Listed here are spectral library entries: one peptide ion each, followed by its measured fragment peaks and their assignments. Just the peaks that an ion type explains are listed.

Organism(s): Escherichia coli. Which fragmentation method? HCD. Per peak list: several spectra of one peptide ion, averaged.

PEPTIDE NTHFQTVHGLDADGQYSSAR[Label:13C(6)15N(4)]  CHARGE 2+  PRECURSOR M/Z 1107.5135
110.071=97 "immonium H"
120.081=7 "immonium F"
136.075=5 "immonium Y"
167.092=3 "internal-HG-CO"
185.127=21 "y1"
195.087=6 "internal-HG"
239.113=6 "internal-TH"
257.139=13 "internal-HF-CO"
276.133=6 "internal-FQ"
285.134=21 "internal-HF"
335.145=23 "b3-H2O"
336.129=9 "b3-NH3"
353.156=53 "b3"
413.192=7 "internal-HFQ"
430.226=8 "y4"
472.229=9 "a4"
483.197=5 "b4-NH3"
500.224=25 "b4"
593.290=7 "y5"
628.282=14 "b5"
693.816=5 "y13^2+"
711.319=20 "b6-H2O"
729.330=9 "b6"
760.354=6 "y7-H2O"
778.370=100 "y7"
810.386=11 "b7-H2O"
828.397=6 "b7"
893.397=7 "y8"
964.433=43 "y9"
1079.458=12 "y10"
1249.564=37 "y12"
1386.622=34 "y13"
1485.689=8 "y14"
1586.738=8 "y15"
Posterior probability: 0.99